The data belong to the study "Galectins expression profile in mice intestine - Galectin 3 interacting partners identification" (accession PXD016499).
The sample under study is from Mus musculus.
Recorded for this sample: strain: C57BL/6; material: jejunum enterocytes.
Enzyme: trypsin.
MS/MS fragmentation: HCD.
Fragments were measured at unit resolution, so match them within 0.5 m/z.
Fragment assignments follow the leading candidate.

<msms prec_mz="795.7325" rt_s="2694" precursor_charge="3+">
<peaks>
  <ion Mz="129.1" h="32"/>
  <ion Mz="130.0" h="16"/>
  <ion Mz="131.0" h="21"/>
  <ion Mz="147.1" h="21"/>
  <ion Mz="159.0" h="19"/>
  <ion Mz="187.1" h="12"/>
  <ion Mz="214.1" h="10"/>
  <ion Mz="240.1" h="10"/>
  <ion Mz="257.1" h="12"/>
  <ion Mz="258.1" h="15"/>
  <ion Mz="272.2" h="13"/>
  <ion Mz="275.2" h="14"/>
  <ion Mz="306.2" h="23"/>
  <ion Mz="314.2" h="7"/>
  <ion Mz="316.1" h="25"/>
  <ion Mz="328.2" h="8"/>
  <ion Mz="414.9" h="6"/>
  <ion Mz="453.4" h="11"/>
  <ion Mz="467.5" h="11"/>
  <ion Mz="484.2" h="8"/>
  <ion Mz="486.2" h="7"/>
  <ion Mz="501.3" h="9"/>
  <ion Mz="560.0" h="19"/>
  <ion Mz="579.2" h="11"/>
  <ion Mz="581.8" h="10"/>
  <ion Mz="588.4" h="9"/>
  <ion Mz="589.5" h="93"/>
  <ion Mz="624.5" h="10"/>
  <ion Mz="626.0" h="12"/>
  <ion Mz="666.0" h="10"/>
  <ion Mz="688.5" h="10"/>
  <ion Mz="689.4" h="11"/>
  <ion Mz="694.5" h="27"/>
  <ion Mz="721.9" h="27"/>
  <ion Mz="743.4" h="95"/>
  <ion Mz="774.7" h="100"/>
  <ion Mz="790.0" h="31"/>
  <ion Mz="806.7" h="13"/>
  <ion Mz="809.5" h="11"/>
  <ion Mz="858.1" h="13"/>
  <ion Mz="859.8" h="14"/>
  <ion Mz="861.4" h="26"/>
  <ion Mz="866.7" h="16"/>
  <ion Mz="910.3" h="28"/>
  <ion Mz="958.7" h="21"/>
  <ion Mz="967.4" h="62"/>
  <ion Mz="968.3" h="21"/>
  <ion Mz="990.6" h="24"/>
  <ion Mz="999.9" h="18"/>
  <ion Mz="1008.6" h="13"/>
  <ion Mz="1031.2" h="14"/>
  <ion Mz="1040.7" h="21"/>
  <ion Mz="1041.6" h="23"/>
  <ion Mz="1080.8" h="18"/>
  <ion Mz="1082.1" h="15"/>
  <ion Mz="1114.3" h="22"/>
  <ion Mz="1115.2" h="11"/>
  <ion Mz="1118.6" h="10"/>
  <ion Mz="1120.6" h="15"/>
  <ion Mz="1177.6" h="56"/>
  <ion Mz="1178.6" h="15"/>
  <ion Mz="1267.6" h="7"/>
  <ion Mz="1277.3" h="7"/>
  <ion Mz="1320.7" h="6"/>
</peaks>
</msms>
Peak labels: 129.1 is y1-H2O, 131.0 is a2, 147.1 is y1, 257.1 is y2-H2O, 275.2 is y2, 306.2 is b3, 501.3 is y4, 560.0 is y9^2, 588.4 is y5, 624.5 is y10^2, 743.4 is y18^3, 774.7 is y6, 790.0 is precursor-H2O^3, 806.7 is b14^2, 861.4 is y7, 866.7 is y14^2, 910.3 is y15^2, 967.4 is y16^2, 990.6 is y8, 1040.7 is y17^2, 1114.3 is y18^2, 1118.6 is y9, 1267.6 is b11
Best hit: SAFM(ox)NSLNKEEKESWSLLQK
Assignment confidence: 0.99
Could also be: none in contention
Formula: C104H165N27O35S
Theoretical neutral mass: 2384.1682 Da
Precursor mass error: +3.1 ppm
Explained intensity: 48%
Cleavages seen: 14 of 19
Source protein: E3 ubiquitin-protein ligase TRIM31 (Trim31, Q8R0K2)
Position in protein: 305-324
Protein's organism: Mus musculus
Measured neutral mass: 2384.176 Da